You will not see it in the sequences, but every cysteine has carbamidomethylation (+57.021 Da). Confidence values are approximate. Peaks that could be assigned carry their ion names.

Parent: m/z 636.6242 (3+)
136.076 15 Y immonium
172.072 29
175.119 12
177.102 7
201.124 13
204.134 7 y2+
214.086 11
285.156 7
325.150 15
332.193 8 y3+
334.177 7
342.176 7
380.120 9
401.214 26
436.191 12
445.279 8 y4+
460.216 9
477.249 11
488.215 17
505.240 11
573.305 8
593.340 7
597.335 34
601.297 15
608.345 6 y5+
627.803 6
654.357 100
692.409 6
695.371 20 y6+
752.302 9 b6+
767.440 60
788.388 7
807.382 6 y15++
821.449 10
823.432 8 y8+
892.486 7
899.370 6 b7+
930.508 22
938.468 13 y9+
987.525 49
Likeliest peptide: FM[+15.9949]GRDEFADGASYLQGK, probability 0.99
Modifications: oxidation on M2
Chemical formula: C83H122N22O28S
Monoisotopic mass: 1906.8520 Da
Mass error: -0.6 ppm
Matched intensity: 16%
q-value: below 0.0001
Species: Escherichia coli
Precursor neutral mass: 1906.851 Da

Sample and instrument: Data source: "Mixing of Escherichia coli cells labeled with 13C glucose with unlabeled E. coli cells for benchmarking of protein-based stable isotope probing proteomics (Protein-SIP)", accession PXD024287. Species: Escherichia coli. The sample: strain: K-12; material: cell pellet; medium: M9 minimal medium with glucose. Proteins were digested with trypsin. Peptides were fragmented with HCD and the spectra were recorded on Q Exactive Plus.